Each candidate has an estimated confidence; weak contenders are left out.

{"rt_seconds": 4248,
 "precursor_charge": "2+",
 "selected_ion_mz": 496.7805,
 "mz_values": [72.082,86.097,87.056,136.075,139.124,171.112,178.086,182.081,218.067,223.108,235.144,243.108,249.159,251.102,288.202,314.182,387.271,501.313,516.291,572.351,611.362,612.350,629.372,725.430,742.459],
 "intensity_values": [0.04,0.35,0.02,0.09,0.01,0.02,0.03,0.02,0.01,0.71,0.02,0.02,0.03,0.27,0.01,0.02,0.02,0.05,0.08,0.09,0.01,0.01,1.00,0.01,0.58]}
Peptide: SYIGANVRL [very high, 99%]
PTMs: none | Formula: C44H73N13O13 | Calculated monoisotopic mass: 991.5451 Da | Cleavages seen: 6 of 8 | Source protein: Vacuolar protein sorting-associated protein 26A (VPS26A, O75436) | Location: 120-128 | Organism: Homo sapiens | Precursor neutral mass: 991.546 Da | Order not fixed by the main ion series: S1-Y2, R8-L9
What each peak is: 288.202 [y(2) +RL], 387.271 [y(3) +V], 501.313 [y(4) +N], 572.351 [y(5) +A], 629.372 [y(6) +G], 742.459 [y(7) +I], 251.102 [b(2) +SY], 612.350 [y(6)-NH3], 725.430 [y(7)-NH3], 223.108 [a(2)], 171.112 [internal IG], 243.108 [internal GAN], 72.082 [immonium V], 86.097 [immonium L/I], 87.056 [immonium N], 136.075 [immonium Y]

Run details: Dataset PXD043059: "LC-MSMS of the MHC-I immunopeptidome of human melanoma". The biological source of the sample is Homo sapiens. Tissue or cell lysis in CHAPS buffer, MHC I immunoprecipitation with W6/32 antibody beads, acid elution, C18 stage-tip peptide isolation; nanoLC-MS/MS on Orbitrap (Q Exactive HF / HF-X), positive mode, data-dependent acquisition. Digestion protocol: none (no protease).